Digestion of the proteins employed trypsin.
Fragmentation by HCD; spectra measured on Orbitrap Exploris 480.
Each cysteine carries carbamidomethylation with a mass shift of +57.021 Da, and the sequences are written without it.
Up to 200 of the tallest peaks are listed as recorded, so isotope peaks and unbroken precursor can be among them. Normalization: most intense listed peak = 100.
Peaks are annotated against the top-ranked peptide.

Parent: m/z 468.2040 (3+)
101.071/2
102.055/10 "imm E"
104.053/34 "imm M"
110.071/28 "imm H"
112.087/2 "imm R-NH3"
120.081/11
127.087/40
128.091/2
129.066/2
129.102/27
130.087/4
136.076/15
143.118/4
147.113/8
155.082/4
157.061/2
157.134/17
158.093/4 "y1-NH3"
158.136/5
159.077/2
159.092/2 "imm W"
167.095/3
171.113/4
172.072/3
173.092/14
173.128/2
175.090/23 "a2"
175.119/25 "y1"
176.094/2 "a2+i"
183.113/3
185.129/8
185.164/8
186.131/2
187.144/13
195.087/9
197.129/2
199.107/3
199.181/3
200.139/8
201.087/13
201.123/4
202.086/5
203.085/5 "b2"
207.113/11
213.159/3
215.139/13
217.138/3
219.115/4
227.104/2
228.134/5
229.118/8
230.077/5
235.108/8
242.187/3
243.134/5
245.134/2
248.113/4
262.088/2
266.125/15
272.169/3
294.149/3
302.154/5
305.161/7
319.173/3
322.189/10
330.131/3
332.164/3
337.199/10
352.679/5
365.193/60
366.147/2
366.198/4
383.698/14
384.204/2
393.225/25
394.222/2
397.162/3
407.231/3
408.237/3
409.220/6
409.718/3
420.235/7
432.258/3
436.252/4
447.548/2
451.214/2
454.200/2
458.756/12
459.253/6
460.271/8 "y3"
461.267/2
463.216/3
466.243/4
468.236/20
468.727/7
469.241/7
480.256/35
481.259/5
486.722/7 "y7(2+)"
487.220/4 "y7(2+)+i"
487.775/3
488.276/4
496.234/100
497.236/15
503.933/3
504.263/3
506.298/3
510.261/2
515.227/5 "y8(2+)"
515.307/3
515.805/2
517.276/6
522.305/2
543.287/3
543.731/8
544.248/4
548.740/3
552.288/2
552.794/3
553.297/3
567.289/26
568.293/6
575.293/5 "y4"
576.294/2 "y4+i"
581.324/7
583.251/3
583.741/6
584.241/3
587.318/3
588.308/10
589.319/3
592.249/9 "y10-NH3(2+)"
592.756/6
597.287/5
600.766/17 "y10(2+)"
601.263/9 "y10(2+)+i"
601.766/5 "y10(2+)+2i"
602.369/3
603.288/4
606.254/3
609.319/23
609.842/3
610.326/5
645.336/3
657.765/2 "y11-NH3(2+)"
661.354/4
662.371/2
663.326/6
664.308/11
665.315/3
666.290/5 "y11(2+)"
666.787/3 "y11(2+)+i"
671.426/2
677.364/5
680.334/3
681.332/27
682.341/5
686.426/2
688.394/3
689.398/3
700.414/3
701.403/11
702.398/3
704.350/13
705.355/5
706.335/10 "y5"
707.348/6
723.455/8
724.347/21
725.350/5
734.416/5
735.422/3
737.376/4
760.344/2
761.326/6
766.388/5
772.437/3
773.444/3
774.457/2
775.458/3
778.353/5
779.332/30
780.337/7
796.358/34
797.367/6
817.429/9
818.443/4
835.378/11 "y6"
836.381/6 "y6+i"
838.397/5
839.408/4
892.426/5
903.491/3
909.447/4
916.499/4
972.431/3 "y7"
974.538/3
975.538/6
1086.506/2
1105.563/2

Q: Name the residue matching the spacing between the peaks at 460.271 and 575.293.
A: For a gap of 115.022, the match is aspartate (D), with residue mass 115.027.

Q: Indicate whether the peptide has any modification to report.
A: The answer is no.

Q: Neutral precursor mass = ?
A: (m/z − 1.00728) × 3 = 1401.590 Da.

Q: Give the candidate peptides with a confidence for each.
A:
1) AMNGGHEMDWVR 99%
Probably mixed in: HGAVMIDNSSAFR, charge 3, m/z 468.89; its peaks: 195.087 = b2 | 266.125 = b3 | 322.189 = y2 | 365.193 = b4 | 393.225 = y3 | 480.256 = y4 | 496.234 = b5 | 567.289 = y5 | 609.319 = b6 | 681.332 = y6 | 724.347 = b7 | 796.358 = y7 | 909.447 = y8